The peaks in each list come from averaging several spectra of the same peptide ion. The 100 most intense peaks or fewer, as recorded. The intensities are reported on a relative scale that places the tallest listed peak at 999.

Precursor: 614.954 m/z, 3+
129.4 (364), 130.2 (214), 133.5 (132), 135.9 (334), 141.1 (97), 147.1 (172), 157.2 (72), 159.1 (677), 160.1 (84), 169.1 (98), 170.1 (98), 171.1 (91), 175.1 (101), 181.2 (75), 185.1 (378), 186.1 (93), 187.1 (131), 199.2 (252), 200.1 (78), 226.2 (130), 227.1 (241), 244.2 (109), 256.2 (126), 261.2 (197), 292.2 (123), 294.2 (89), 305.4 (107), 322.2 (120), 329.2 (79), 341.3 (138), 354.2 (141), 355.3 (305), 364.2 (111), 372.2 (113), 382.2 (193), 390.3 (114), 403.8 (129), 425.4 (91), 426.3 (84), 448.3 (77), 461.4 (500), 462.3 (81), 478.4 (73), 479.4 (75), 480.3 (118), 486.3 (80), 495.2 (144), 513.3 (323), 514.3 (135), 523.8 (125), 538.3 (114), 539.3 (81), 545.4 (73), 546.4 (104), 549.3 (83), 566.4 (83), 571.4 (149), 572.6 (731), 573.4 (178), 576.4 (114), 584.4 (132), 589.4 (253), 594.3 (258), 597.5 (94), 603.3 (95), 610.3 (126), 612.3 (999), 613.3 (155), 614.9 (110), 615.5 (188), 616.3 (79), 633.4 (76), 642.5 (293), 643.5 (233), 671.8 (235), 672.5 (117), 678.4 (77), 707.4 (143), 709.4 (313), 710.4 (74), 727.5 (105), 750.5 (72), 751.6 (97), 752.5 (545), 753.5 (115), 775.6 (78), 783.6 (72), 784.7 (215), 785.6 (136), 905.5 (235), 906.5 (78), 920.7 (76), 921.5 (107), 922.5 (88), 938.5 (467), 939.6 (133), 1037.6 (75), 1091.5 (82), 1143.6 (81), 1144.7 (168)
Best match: DEHMVPPVWYQAENK 0.99
Theoretical neutral mass: 1841.8407 Da; Explained intensity: 46%; Cleavages seen: 12 of 14; Residues the ladder does not order: D1-H3
Ions assigned: y1 at 147.1 | immonium W at 159.1 | b2-H2O at 227.1 | y2-NH3 at 244.2 | y2 at 261.2 | a3 at 354.2 | b6^2 at 355.3 | b3-H2O at 364.2 | b3 at 382.2 | y3 at 390.3 | b7^2 at 403.8 | y4 at 461.4 | y4 13C at 462.3 | b4-H2O at 495.2 | b4 at 513.3 | b4 13C at 514.3 | b9^2 at 546.4 | y5 at 589.4 | b5-H2O at 594.3 | b5 at 612.3 | b5 13C at 613.3 | b6 at 709.4 | b6 13C at 710.4 | b12^2 at 727.5 | y6 at 752.5 | y6 13C at 753.5 | b8 at 905.5 | b8 13C at 906.5 | y7-NH3 at 921.5 | y7 at 938.5 | y7 13C at 939.6 | y8 at 1037.6 | b9 at 1091.5

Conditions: This sample is of Zea mays origin. Fragmentation by HCD. MS2 resolution: low (0.5 m/z tolerance).